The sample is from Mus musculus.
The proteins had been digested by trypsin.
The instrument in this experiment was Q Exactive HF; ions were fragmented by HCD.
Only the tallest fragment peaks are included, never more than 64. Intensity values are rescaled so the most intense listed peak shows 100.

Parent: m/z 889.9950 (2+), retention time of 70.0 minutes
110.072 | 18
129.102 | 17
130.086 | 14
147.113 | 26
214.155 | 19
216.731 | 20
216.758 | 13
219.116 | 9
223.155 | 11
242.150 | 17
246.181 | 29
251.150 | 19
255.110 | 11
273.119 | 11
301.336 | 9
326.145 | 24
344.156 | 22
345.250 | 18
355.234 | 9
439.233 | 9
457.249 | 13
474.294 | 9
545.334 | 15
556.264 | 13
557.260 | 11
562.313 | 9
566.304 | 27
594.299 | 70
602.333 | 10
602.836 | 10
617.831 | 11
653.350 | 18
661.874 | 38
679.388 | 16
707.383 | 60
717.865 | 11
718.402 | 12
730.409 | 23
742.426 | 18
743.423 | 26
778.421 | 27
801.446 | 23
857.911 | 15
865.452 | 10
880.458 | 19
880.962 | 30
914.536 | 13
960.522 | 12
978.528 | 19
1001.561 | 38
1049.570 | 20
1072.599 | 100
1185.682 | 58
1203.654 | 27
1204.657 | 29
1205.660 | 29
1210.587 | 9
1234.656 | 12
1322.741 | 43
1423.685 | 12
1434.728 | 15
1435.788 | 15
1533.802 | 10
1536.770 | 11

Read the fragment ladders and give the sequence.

The precursor's neutral mass is 1777.975 Da, given m/z 889.9950 and charge 2+.

y ladder from the C-terminus, baseline water + proton = 19.018:
y1 147.113: +128.095 = K
y2 246.181: +99.068 = V
y3 345.250: +99.069 = V
y4 474.294: +129.044 = E
y5 545.334: +71.040 = A
y7 730.409: +185.075 = perhaps A + N, or G + Q (order unknown)
y8 801.446: +71.037 = A
y9 914.536: +113.090 = L/I
y10 1001.561: +87.025 = S
y11 1072.599: +71.038 = A
y12 1185.682: +113.083 = L/I
y13 1322.741: +137.059 = H
From the last y ion up to MH+: 456.24 = unidentified residues

b series, reading in from the N-terminus, initial value a proton (1.007):
b? 273.119: +272.112 = unidentified residues
b? 344.156: +71.037 = A
b? 594.299: +250.143 = perhaps H + L/I (order unknown)
b? 707.383: +113.084 = L/I
b? 778.421: +71.038 = A
b? 865.452: +87.031 = S
b? 978.528: +113.076 = L/I
b? 1049.570: +71.042 = A
b? 1234.656: +185.086 = perhaps A + N, or G + Q (order unknown)
b? 1434.728: +200.072 = perhaps A + E, or C + P (order unknown)
b? 1533.802: +99.074 = V
(MH+ - H2O) less the final b ion: 227.17 = perhaps K + V (order unknown)

The complement of y 1322.741 lies 113.09 from b 344.156: L/I

These singly charged ions give only part of the sequence: (272.112 Da)ALHLASLA(185.086 Da)AEVVK. Each L may be isoleucine.

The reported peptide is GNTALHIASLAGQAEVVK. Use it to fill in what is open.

GNT weighs 272.112, for the gap of 272.112.
GQ weighs 185.080, for the gap of 185.086.
Whole peptide: calculated 1777.969 Da, measured 1777.975.

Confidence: 0.99
Peaks accounted for:
* 147.113 = y1+
* 246.181 = y2+
* 345.250 = y3+
* 474.294 = y4+
* 545.334 = y5+
* 730.409 = y7+
* 801.446 = y8+
* 914.536 = y9+
* 1001.561 = y10+
* 1072.599 = y11+
* 1185.682 = y12+
* 1322.741 = y13+
* 661.874 = y13++
* 273.119 = b3+
* 344.156 = b4+
* 594.299 = b6+
* 707.383 = b7+
* 778.421 = b8+
* 865.452 = b9+
* 978.528 = b10+
* 1049.570 = b11+
* 1234.656 = b13+
* 617.831 = b13++
* 653.350 = b14++
* 1434.728 = b15+
* 717.865 = b15++
* 1533.802 = b16+
* 129.102 = y1-H2O+
* 130.086 = y1-NH3+
* 255.110 = b3-H2O+
* 326.145 = b4-H2O+
* 439.233 = b5-H2O+
* 960.522 = b10-H2O+
* 566.304 = a6+
* 679.388 = a7+
* 223.155 = int. LH-CO
* 242.150 = int. LAG
* 251.150 = int. LH
* 110.072 = H immonium